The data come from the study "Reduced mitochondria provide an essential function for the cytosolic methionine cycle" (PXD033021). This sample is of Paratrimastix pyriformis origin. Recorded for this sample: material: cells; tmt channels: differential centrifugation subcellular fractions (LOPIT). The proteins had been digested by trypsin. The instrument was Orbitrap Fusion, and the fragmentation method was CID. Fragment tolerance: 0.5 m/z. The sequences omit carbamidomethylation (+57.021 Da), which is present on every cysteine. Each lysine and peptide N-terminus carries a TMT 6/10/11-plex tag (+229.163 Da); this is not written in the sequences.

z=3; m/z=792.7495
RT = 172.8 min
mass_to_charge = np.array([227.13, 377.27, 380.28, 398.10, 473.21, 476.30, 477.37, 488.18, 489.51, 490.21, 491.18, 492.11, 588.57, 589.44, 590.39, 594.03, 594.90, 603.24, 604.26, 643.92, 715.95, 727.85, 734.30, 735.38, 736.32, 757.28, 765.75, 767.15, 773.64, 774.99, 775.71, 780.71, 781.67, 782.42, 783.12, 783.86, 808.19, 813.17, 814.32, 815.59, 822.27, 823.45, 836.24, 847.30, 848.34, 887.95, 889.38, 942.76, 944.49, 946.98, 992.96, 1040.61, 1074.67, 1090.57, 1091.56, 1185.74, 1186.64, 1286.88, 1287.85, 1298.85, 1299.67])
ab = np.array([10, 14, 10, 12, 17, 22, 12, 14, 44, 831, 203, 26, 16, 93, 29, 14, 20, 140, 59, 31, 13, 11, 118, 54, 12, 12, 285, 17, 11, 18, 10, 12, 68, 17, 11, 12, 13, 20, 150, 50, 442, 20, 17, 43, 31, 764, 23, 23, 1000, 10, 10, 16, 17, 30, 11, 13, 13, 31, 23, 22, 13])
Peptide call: no reliable match